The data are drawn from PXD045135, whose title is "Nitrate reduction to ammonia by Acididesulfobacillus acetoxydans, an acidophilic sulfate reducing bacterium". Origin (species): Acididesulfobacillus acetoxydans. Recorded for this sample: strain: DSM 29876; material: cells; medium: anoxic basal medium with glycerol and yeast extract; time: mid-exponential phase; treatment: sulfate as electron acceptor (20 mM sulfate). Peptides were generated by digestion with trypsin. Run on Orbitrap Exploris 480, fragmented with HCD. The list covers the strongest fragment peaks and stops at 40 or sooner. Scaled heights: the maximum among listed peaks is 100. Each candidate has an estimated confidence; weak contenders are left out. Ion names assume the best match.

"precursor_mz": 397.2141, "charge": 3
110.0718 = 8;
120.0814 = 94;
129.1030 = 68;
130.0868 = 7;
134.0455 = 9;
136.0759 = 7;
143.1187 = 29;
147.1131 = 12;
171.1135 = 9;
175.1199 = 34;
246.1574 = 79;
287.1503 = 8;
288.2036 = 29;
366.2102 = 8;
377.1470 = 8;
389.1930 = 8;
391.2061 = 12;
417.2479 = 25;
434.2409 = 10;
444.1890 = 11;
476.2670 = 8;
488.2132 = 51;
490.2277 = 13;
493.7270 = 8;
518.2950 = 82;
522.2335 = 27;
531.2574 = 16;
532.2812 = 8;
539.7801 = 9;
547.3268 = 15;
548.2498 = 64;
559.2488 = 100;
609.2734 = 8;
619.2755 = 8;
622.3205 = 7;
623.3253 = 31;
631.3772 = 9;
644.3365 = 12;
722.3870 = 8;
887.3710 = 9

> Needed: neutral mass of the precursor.
From (m/z − 1.00728) × 3 we get 1188.620 Da.

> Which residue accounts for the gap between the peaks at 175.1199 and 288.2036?
With a residue mass of 113.0841, leucine or isoleucine (L/I) matches the gap of 113.0837.

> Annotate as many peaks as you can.
y1 +R at 175.1199, y2 +L at 288.2036, y3 +E at 417.2479, y4 +T at 518.2950, y5 +I at 631.3772, b4 at 488.2132, b5 +A at 559.2488, a5 at 531.2574, p-H2O 3+ at 391.2061

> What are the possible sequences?
SRDEAITELR (almost certain, 99%)

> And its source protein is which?
Cyclic di-GMP phosphodiesterase response regulator RpfG (DEACI_0149, A0A8S0VVH9), residues 381 to 390.

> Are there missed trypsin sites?
The sequence shows 1: after R2.

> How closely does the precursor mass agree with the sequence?
With a calculated m/z of 397.2106, the error comes to +8.9 ppm.

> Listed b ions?
b4 and b5.